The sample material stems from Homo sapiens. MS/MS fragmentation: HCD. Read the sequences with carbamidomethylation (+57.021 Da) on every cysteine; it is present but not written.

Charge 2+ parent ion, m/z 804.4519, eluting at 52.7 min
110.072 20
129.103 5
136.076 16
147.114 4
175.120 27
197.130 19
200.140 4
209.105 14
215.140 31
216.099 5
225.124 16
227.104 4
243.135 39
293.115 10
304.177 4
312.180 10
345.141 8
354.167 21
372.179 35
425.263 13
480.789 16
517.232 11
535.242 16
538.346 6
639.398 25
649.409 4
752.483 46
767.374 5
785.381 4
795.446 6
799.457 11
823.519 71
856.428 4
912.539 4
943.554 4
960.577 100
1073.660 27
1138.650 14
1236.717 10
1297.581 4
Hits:
  ELEYIHALTLLHR [0.99]
Modifications: none
Chemical formula: C74H118N20O20
Calculated mass: 1606.8831 Da
Precursor mass error: +3.8 ppm
Matched intensity: 87%
Source protein: Exocyst complex component 4 (EXOC4, Q96A65)
Residues: 922-934
Species: Homo sapiens
Precursor neutral mass: 1606.889 Da
Order taken from the database: E1-L2
Peak annotations: 110.072 is immonium H; 136.076 is immonium Y; 175.120 is y1; 209.105 is internal HA; 215.140 is a2; 225.124 is b2-H2O; 243.135 is b2; 293.115 is internal EY; 312.180 is y2; 354.167 is b3-H2O; 372.179 is b3; 425.263 is y3; 480.789 is y8++; 517.232 is b4-H2O; 535.242 is b4; 538.346 is y4; 639.398 is y5; 752.483 is y6; 767.374 is b6-H2O; 785.381 is b6; 795.446 is precursor-H2O++; 823.519 is y7; 856.428 is b7; 943.554 is y8-NH3; 960.577 is y8; 1073.660 is y9; 1236.717 is y10